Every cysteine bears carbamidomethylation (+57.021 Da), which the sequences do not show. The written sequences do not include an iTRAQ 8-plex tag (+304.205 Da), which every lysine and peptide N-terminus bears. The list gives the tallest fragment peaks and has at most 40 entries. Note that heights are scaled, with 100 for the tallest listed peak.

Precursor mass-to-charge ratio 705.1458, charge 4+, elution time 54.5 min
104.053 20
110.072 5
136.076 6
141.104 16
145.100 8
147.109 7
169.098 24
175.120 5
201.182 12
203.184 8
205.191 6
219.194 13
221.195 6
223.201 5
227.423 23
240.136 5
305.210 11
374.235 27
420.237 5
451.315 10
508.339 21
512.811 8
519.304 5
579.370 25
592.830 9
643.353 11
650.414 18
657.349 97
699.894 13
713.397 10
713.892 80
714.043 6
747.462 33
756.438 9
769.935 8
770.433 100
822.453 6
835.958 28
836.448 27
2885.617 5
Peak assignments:
- 104.053: M immonium
- 169.098: PA internal
- 305.210: cleaved tag
- 374.235: y5²⁺
- 451.315: y1
- 508.339: y2
- 512.811: b4²⁺
- 579.370: y3
- 592.830: b5²⁺
- 650.414: y4
- 657.349: b6²⁺
- 713.892: b7²⁺
- 747.462: y5
- 770.433: b8²⁺
- 835.958: b9²⁺
Peptide call: SKAECEILMMVGLPAAGK
Confidence: near certain, 99%
Chemical formula: C102[13C]21H213N30[15N]3O34S3; Calculated mass: 2816.5730 Da; Intensity explained: 69%; Backbone bonds with an ion: 11 of 17; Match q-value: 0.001; Organism: Capra hircus; Observed mass: 2816.554 Da

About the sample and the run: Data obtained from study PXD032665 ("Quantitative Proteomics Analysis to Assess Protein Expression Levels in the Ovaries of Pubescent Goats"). Source species: Capra hircus. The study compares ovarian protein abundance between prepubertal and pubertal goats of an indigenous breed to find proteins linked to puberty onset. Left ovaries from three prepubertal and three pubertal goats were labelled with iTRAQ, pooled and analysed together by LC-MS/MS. Sample conditions: strain: Anhui white goat; material: ovary; itraq mix: prepubertal and pubertal ovaries. The digest was prepared with trypsin. The measurements were made on Q Exactive HF.